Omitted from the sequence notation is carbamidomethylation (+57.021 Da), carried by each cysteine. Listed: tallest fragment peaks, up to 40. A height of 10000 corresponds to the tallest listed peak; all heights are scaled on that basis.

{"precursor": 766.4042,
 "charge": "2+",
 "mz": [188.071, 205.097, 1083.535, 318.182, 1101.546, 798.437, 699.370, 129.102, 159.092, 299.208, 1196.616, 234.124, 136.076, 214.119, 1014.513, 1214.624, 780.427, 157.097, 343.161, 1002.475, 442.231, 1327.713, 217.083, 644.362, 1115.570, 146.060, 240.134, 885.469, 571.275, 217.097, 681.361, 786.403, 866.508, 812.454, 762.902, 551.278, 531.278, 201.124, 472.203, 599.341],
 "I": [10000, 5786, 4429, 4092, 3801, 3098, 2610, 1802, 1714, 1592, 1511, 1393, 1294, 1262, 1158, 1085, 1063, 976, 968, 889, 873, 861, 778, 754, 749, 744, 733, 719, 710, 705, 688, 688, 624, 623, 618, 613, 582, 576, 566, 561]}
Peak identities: 205.097 [y1], 1083.535 [b11-H2O], 318.182 [y2], 1101.546 [b11], 798.437 [b8], 699.370 [b7], 129.102 [a2], 159.092 [immonium W], 1196.616 [b12-H2O], 214.119 [b3], 1014.513 [b10], 1214.624 [b12], 780.427 [b8-H2O], 157.097 [b2], 343.161 [int(GGLD)], 442.231 [b5], 1327.713 [b13], 217.083 [int(SE)], 885.469 [b9], 571.275 [b6], 681.361 [b7-H2O], 551.278 [b11 2+], 201.124 [int(SI)]
Proposed sequence: VGGLDEKVSESILW - 0.99
Molecular formula: C69H110N16O23
Mass error: +0.6 ppm
Matched intensity: 64%
Precursor neutral mass: 1530.794 Da
Stretches of unproven order: V1-G2, L4-D5

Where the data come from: Sampled organism(s): Caenorhabditis elegans. Sample details: strain: syp-4::ha(ie29); gfp::cosa-1(meIs8); genotype: HA-tagged SYP-4, GFP-tagged COSA-1; material: meiotic nuclei from germline; time: young adult (48 hours after L1); medium: peptone-enriched nematode growth medium with E. coli OP50; treatment: bait: anti-HA antibody (SYP-4::HA); extract: anti-HA immunoprecipitation, in-gel digestion. For digestion, chymotrypsin was used.